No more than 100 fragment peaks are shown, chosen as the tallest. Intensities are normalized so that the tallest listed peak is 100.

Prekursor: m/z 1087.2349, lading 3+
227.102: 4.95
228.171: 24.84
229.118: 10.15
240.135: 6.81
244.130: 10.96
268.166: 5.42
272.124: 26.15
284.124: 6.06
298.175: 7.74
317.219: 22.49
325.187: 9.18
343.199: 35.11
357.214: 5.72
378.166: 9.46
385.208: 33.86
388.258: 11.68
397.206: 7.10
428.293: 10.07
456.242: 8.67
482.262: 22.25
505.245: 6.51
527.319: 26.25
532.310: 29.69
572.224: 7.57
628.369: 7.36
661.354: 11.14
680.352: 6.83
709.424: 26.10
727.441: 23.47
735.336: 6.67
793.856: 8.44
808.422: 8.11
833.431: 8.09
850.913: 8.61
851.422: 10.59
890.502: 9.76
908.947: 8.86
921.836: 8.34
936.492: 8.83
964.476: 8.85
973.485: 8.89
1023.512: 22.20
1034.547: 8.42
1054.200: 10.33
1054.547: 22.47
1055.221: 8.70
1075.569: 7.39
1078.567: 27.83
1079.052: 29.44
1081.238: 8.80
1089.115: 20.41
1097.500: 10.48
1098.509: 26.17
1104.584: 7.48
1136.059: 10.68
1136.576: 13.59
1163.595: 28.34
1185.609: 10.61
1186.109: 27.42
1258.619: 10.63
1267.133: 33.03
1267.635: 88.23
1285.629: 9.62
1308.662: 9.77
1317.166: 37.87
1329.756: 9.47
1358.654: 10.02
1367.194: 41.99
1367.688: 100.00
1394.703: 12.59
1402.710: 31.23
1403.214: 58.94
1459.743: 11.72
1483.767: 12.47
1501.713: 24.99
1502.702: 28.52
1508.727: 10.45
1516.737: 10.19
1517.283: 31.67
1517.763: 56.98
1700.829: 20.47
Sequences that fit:
#1 VKDLATVYVDVLKDSGRDYVSQFEGSALGK, probability 0.99
Theoretical neutral mass: 3258.6772 Da; Share of listed intensity explained: 55%; Bond coverage: 18 of 29; Protein: Apolipoprotein A-I (APOA1, P02647); Position in protein: 35-64; Protein's organism: Homo sapiens; Stretches of unproven order: V1-K2, V11-D14, S15-D18, Y19-V20, G25-S26, L28-K30
Marked peaks: b2 at 228.171, int(DL) at 229.118, int(KD) at 244.130, y3 at 317.219, b3-H2O at 325.187, b3 at 343.199, int(KDL) at 357.214, int(YVD) at 378.166, y4 at 388.258, b5 at 527.319, y6 at 532.310, b6 at 628.369, y7 at 661.354, b7-H2O at 709.424, b7 at 727.441, y8 at 808.422, y16++ at 850.913, y16++ M+1 at 851.422, b8 at 890.502, y9 at 936.492, y10 at 1023.512, y20++ at 1078.567, prec-H2O+++ at 1081.238, b10 at 1104.584, y21++ at 1136.059, y22++ at 1185.609, y22++ M+1 at 1186.109, y23-NH3++ at 1258.619, y23++ at 1267.133, y12-H2O at 1267.635, y12 at 1285.629, y25++ at 1367.194, y25++ M+1 at 1367.688, y26++ at 1402.710, y26++ M+1 at 1403.214, y16 at 1700.829

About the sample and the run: This one is from Homo sapiens. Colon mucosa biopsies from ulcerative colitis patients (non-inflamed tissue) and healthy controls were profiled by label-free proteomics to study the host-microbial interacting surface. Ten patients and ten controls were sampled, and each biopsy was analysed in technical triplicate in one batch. Recorded for this sample: material: colon mucosa biopsy (sigmoid); clinical group: ulcerative colitis (non-inflamed tissue); method: nanoLC C18, Q Exactive Plus, positive DDA, label-free. Proteolysis was carried out with trypsin. Method used for fragmentation: HCD.